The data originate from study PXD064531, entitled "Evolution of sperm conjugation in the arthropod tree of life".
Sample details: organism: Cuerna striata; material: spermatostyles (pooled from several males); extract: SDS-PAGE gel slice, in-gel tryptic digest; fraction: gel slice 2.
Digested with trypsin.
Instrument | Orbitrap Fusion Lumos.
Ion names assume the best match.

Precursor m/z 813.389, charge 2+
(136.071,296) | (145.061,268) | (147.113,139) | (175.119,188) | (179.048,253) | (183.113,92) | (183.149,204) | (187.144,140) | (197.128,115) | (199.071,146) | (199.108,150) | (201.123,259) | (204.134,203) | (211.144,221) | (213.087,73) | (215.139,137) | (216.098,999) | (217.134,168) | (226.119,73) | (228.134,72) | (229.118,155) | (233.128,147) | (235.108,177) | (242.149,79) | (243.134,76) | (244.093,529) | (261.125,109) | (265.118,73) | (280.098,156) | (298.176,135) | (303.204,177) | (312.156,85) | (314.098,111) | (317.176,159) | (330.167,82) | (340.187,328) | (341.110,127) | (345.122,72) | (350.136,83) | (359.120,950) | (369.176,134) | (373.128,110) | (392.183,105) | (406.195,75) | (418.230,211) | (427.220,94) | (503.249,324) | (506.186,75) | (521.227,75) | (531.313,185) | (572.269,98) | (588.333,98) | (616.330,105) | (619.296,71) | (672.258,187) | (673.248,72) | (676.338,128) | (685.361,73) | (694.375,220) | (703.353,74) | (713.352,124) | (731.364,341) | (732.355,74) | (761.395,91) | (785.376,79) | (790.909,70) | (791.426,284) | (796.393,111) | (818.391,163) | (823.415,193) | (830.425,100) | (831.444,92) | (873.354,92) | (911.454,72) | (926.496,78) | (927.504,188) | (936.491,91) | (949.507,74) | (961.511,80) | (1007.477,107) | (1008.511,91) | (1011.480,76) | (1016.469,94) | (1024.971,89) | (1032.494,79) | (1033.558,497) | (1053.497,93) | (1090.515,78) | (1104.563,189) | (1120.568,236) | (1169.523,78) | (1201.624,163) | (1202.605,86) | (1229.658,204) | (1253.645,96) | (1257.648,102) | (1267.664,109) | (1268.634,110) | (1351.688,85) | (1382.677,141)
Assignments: 145.061 -> a1 | 147.113 -> y1 | 204.134 -> y2 | 216.098 -> a2 | 244.093 -> b2 | 298.176 -> internal SPI | 303.204 -> y3 | 340.187 -> internal PIE | 341.110 -> b3-H2O | 350.136 -> internal DFS | 359.120 -> b3 | 392.183 -> internal YLD | 406.195 -> internal IEY | 418.230 -> y4 | 427.220 -> internal SPIE | 503.249 -> internal PIEY | 506.186 -> b4 | 521.227 -> internal EYLD | 531.313 -> y5 | 616.330 -> internal PIEYL | 672.258 -> b6-H2O | 694.375 -> y6 | 731.364 -> internal PIEYLD | 823.415 -> y7 | 936.491 -> y8 | 1033.558 -> y9 | 1120.568 -> y10 | 1267.664 -> y11 | 1382.677 -> y12
Sequence: (+57.02)-DADFSPIEYLDVGK (65%); else D(+57.02)ADFSPIEYLDVGK (5%)
These differ only in where the modification sits.
Measured neutral mass: 1624.763 Da